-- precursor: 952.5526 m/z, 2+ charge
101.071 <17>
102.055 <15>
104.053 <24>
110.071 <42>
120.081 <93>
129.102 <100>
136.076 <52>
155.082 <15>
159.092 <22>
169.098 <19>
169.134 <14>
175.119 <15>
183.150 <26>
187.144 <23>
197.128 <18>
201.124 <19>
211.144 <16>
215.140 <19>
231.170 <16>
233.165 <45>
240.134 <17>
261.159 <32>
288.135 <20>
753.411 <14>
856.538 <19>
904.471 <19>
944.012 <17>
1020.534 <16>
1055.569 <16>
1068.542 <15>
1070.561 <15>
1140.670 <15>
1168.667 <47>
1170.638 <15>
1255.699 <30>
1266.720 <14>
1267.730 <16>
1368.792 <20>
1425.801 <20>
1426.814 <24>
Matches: {"FIEPIARDLISLGFTIV": "strong"}
Chemical formula: C91H146N20O24; Monoisotopic mass: 1903.0819 Da; Mass error: +4.6 ppm; Intensity explained: 35%; Protein's organism: Akkermansia muciniphila; Measured neutral mass: 1903.091 Da; Cleavage: one end was not made by the enzyme; Residues the ladder does not order: F1-I2, E3-I10, F14-T15, I16-V17
Fragment assignments: 120.081 (Imm-F), 1168.667 (b10), 233.165 (a2), 261.159 (b2), 1255.699 (b11), 1426.814 (b13 M+1), 1425.801 (b13), 1368.792 (b12), 231.170 (y2), 1140.670 (a10), 102.055 (Imm-E)

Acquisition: Sampled organism(s): Akkermansia muciniphila ATCC BAA-835. Conditions of this sample: strain: MucT (ATCC BAA-835); material: cells; medium: basal medium; treatment: vehicle control; time: 21 h. Enzyme used for proteolysis: trypsin. Instrument: Orbitrap Exploris 480, HCD.